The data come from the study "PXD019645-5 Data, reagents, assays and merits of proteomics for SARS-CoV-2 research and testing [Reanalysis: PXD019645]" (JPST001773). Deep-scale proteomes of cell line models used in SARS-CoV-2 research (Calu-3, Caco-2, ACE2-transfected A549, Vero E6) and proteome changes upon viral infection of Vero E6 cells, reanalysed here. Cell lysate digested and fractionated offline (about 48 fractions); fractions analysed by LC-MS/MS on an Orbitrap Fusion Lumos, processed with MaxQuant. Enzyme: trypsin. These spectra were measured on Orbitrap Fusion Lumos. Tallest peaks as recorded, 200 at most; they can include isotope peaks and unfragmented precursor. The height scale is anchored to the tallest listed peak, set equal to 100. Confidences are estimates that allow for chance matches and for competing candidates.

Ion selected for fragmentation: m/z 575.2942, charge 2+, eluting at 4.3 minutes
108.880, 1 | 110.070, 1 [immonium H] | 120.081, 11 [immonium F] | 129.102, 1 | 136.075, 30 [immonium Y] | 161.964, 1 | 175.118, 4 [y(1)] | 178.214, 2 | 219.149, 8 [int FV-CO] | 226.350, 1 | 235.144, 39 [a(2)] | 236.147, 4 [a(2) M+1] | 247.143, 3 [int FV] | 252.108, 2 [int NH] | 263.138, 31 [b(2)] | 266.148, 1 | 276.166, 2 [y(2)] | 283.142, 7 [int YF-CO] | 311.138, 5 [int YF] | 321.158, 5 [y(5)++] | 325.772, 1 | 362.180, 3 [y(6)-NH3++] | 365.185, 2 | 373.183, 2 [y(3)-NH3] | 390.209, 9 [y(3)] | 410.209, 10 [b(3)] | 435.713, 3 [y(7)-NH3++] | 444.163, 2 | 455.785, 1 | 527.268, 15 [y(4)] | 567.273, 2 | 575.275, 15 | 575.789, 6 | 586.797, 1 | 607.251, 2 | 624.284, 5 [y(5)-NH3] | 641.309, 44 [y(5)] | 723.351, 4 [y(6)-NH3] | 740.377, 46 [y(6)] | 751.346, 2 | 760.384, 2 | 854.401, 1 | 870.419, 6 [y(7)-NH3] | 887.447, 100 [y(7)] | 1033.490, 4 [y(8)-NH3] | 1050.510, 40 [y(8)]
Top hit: VYFVNHNTR
Confidence: 99%
Modified residues: none
Molecular formula: C52H76N16O14
Intensity explained: 91%
Bonds covered: 8 of 8
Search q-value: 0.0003